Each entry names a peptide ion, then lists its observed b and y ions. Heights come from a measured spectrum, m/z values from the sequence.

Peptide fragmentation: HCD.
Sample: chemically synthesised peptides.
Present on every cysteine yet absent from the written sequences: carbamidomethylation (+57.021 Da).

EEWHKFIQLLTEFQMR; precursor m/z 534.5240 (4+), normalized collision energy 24
<peak mz="175.12" i="11"/> [y1]
<peak mz="217.61" i="6"/> [y3^2]
<peak mz="291.15" i="41"/> [y4^2]
<peak mz="306.16" i="51"/> [y2]
<peak mz="355.67" i="2"/> [b5^2]
<peak mz="355.67" i="2"/> [y5^2]
<peak mz="404.55" i="4"/> [b9^3]
<peak mz="406.19" i="16"/> [y6^2]
<peak mz="434.22" i="98"/> [y3]
<peak mz="442.24" i="2"/> [b10^3]
<peak mz="445.17" i="1"/> [b3]
<peak mz="462.73" i="5"/> [y7^2]
<peak mz="475.92" i="11"/> [b11^3]
<peak mz="519.28" i="4"/> [y8^2]
<peak mz="549.77" i="16"/> [b8^2]
<peak mz="581.29" i="100"/> [y4]
<peak mz="583.31" i="13"/> [y9^2]
<peak mz="606.31" i="87"/> [b9^2]
<peak mz="639.85" i="8"/> [y10^2]
<peak mz="662.86" i="39"/> [b10^2]
<peak mz="710.33" i="42"/> [b5]
<peak mz="710.33" i="42"/> [y5]
<peak mz="713.38" i="27"/> [b11^2]
<peak mz="713.38" i="27"/> [y11^2]
<peak mz="777.90" i="71"/> [b12^2]
<peak mz="811.38" i="64"/> [y6]
<peak mz="851.44" i="7"/> [b13^2]
<peak mz="915.46" i="2"/> [b14^2]
<peak mz="970.48" i="2"/> [b7]

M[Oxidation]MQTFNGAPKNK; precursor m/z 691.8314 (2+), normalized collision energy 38
<peak mz="147.11" i="14"/> [y1]
<peak mz="261.16" i="48"/> [y2]
<peak mz="279.08" i="24"/> [b2]
<peak mz="389.25" i="10"/> [y3]
<peak mz="407.14" i="19"/> [b3]
<peak mz="486.30" i="100"/> [y4]
<peak mz="557.34" i="11"/> [y5]
<peak mz="614.36" i="19"/> [y6]
<peak mz="728.40" i="13"/> [y7]
<peak mz="875.47" i="14"/> [y8]
<peak mz="976.52" i="19"/> [y9]
<peak mz="1104.58" i="6"/> [y10]

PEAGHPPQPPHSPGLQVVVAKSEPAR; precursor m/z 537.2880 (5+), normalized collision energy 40
<peak mz="172.11" i="6"/> [y3^2]
<peak mz="175.12" i="71"/> [y1]
<peak mz="227.10" i="27"/> [b2]
<peak mz="246.61" i="5"/> [b5^2]
<peak mz="295.14" i="4"/> [b6^2]
<peak mz="298.14" i="17"/> [b3]
<peak mz="343.21" i="64"/> [y3]
<peak mz="355.16" i="11"/> [b4]
<peak mz="379.71" i="6"/> [y7^2]
<peak mz="382.52" i="4"/> [b11^3]
<peak mz="407.70" i="58"/> [b8^2]
<peak mz="411.53" i="6"/> [b12^3]
<peak mz="429.25" i="10"/> [y8^2]
<peak mz="456.22" i="16"/> [b9^2]
<peak mz="462.89" i="13"/> [b14^3]
<peak mz="472.25" i="17"/> [y4]
<peak mz="478.78" i="7"/> [y9^2]
<peak mz="484.28" i="5"/> [y14^3]
<peak mz="492.22" i="51"/> [b5]
<peak mz="500.58" i="11"/> [b15^3]
<peak mz="543.27" i="15"/> [b16^3]
<peak mz="559.28" i="100"/> [y5]
<peak mz="573.28" i="7"/> [b11^2]
<peak mz="609.32" i="6"/> [b18^3]
<peak mz="616.79" i="7"/> [b12^2]
<peak mz="687.38" i="42"/> [y6]
<peak mz="693.83" i="7"/> [b14^2]
<peak mz="725.92" i="11"/> [y14^2]
<peak mz="750.37" i="15"/> [b15^2]
<peak mz="758.42" i="54"/> [y7]
<peak mz="769.44" i="7"/> [y15^2]
<peak mz="814.38" i="41"/> [b8]
<peak mz="814.40" i="41"/> [b16^2]
<peak mz="857.48" i="44"/> [y8]
<peak mz="863.94" i="6"/> [b17^2]
<peak mz="956.55" i="23"/> [y9]
<peak mz="1055.62" i="12"/> [y10]

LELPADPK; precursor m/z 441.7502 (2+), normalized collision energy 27
<peak mz="147.11" i="29"/> [y1]
<peak mz="243.13" i="100"/> [b2]
<peak mz="244.17" i="91"/> [y2]
<peak mz="356.22" i="18"/> [b3]
<peak mz="527.28" i="79"/> [y5]
<peak mz="640.37" i="80"/> [y6]
<peak mz="769.41" i="17"/> [y7]

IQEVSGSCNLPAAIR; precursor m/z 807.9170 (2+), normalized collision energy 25
<peak mz="175.12" i="14"/> [y1]
<peak mz="242.15" i="56"/> [b2]
<peak mz="288.20" i="12"/> [y2]
<peak mz="359.24" i="9"/> [y3]
<peak mz="371.19" i="61"/> [b3]
<peak mz="430.28" i="4"/> [y4]
<peak mz="470.26" i="33"/> [b4]
<peak mz="527.33" i="93"/> [y5]
<peak mz="557.29" i="12"/> [b5]
<peak mz="573.29" i="4"/> [y11^2]
<peak mz="614.31" i="3"/> [b6]
<peak mz="622.82" i="4"/> [y12^2]
<peak mz="640.41" i="9"/> [y6]
<peak mz="687.35" i="15"/> [y13^2]
<peak mz="701.35" i="6"/> [b7]
<peak mz="751.38" i="12"/> [y14^2]
<peak mz="754.46" i="12"/> [y7]
<peak mz="861.38" i="1"/> [b8]
<peak mz="914.49" i="20"/> [y8]
<peak mz="975.42" i="5"/> [b9]
<peak mz="1001.52" i="20"/> [y9]
<peak mz="1058.54" i="52"/> [y10]
<peak mz="1088.50" i="35"/> [b10]
<peak mz="1145.57" i="100"/> [y11]
<peak mz="1244.64" i="33"/> [y12]
<peak mz="1327.63" i="1"/> [b13]
<peak mz="1373.68" i="44"/> [y13]
<peak mz="1440.72" i="3"/> [b14]

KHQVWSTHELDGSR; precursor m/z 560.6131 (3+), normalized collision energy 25
<peak mz="175.12" i="5"/> [y1]
<peak mz="266.16" i="15"/> [b2]
<peak mz="319.17" i="20"/> [y3]
<peak mz="394.22" i="4"/> [b3]
<peak mz="407.20" i="22"/> [y7^2]
<peak mz="434.20" i="10"/> [y4]
<peak mz="434.23" i="3"/> [b7^2]
<peak mz="457.72" i="8"/> [y8^2]
<peak mz="493.29" i="4"/> [b4]
<peak mz="501.24" i="8"/> [y9^2]
<peak mz="502.76" i="16"/> [b8^2]
<peak mz="547.28" i="30"/> [y5]
<peak mz="567.28" i="31"/> [b9^2]
<peak mz="594.28" i="20"/> [y10^2]
<peak mz="623.82" i="7"/> [b10^2]
<peak mz="643.81" i="25"/> [y11^2]
<peak mz="676.33" i="36"/> [y6]
<peak mz="679.37" i="3"/> [b5]
<peak mz="681.33" i="16"/> [b11^2]
<peak mz="707.84" i="58"/> [y12^2]
<peak mz="753.36" i="3"/> [b13^2]
<peak mz="766.40" i="2"/> [b6]
<peak mz="776.37" i="100"/> [y13^2]
<peak mz="813.38" i="9"/> [y7]
<peak mz="867.45" i="6"/> [b7]
<peak mz="914.43" i="4"/> [y8]
<peak mz="1001.46" i="6"/> [y9]
<peak mz="1187.54" i="5"/> [y10]
<peak mz="1286.61" i="3"/> [y11]

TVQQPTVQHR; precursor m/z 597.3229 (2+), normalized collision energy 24
<peak mz="175.12" i="4"/> [y1]
<peak mz="201.12" i="16"/> [b2]
<peak mz="312.18" i="6"/> [y2]
<peak mz="329.18" i="19"/> [b3]
<peak mz="369.21" i="3"/> [y6^2]
<peak mz="433.24" i="1"/> [y7^2]
<peak mz="440.24" i="7"/> [y3]
<peak mz="457.24" i="21"/> [b4]
<peak mz="497.26" i="51"/> [y8^2]
<peak mz="539.30" i="2"/> [y4]
<peak mz="546.80" i="4"/> [y9^2]
<peak mz="554.29" i="1"/> [b5]
<peak mz="640.35" i="3"/> [y5]
<peak mz="737.41" i="100"/> [y6]
<peak mz="754.41" i="1"/> [b7]
<peak mz="865.46" i="32"/> [y7]
<peak mz="882.47" i="1"/> [b8]
<peak mz="993.52" i="17"/> [y8]
<peak mz="1019.53" i="1"/> [b9]

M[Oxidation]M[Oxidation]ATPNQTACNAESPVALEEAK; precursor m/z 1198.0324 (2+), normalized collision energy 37
<peak mz="147.11" i="7"/> [y1]
<peak mz="218.15" i="31"/> [y2]
<peak mz="295.08" i="100"/> [b2]
<peak mz="347.19" i="19"/> [y3]
<peak mz="366.12" i="42"/> [b3]
<peak mz="467.16" i="47"/> [b4]
<peak mz="476.24" i="31"/> [y4]
<peak mz="589.32" i="40"/> [y5]
<peak mz="660.36" i="53"/> [y6]
<peak mz="856.48" i="80"/> [y8]
<peak mz="943.51" i="46"/> [y9]
<peak mz="1072.55" i="11"/> [y10]
<peak mz="1257.63" i="17"/> [y12]
<peak mz="1417.66" i="12"/> [y13]

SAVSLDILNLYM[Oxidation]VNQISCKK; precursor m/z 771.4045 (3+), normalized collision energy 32
<peak mz="147.11" i="13"/> [y1]
<peak mz="159.08" i="100"/> [b2]
<peak mz="258.14" i="54"/> [b3]
<peak mz="275.21" i="10"/> [y2]
<peak mz="345.18" i="27"/> [b4]
<peak mz="435.24" i="14"/> [y3]
<peak mz="439.23" i="7"/> [y7^2]
<peak mz="458.26" i="4"/> [b5]
<peak mz="522.27" i="48"/> [y4]
<peak mz="562.28" i="3"/> [y9^2]
<peak mz="573.29" i="9"/> [b6]
<peak mz="635.35" i="16"/> [y5]
<peak mz="643.82" i="14"/> [y10^2]
<peak mz="686.37" i="4"/> [b7]
<peak mz="700.36" i="14"/> [y11^2]
<peak mz="757.38" i="40"/> [y12^2]
<peak mz="763.41" i="13"/> [y6]
<peak mz="813.92" i="49"/> [y13^2]
<peak mz="870.46" i="24"/> [y14^2]
<peak mz="877.46" i="30"/> [y7]
<peak mz="927.98" i="51"/> [y15^2]
<peak mz="976.52" i="24"/> [y8]
<peak mz="984.52" i="28"/> [y16^2]
<peak mz="1028.03" i="59"/> [y17^2]
<peak mz="1077.57" i="15"/> [y18^2]
<peak mz="1123.56" i="20"/> [y9]
<peak mz="1286.62" i="37"/> [y10]
<peak mz="1399.71" i="11"/> [y11]
<peak mz="1513.75" i="19"/> [y12]
<peak mz="1626.83" i="7"/> [y13]

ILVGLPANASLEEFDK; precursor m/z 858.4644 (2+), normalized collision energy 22
<peak mz="147.11" i="1"/> [y1]
<peak mz="227.18" i="13"/> [b2]
<peak mz="262.14" i="1"/> [y2]
<peak mz="326.24" i="6"/> [b3]
<peak mz="383.27" i="24"/> [b4]
<peak mz="409.21" i="1"/> [y3]
<peak mz="496.35" i="45"/> [b5]
<peak mz="538.25" i="2"/> [y4]
<peak mz="593.40" i="1"/> [b6]
<peak mz="610.79" i="12"/> [y11^2]
<peak mz="664.44" i="1"/> [b7]
<peak mz="667.34" i="3"/> [y12^2]
<peak mz="695.85" i="3"/> [y13^2]
<peak mz="745.38" i="27"/> [y14^2]
<peak mz="778.48" i="1"/> [b8]
<peak mz="780.38" i="1"/> [y6]
<peak mz="801.92" i="2"/> [y15^2]
<peak mz="867.41" i="3"/> [y7]
<peak mz="936.55" i="1"/> [b10]
<peak mz="938.45" i="2"/> [y8]
<peak mz="1049.64" i="1"/> [b11]
<peak mz="1052.49" i="3"/> [y9]
<peak mz="1123.53" i="2"/> [y10]
<peak mz="1178.68" i="1"/> [b12]
<peak mz="1220.58" i="100"/> [y11]
<peak mz="1307.72" i="1"/> [b13]
<peak mz="1333.66" i="2"/> [y12]
<peak mz="1390.68" i="12"/> [y13]
<peak mz="1489.75" i="4"/> [y14]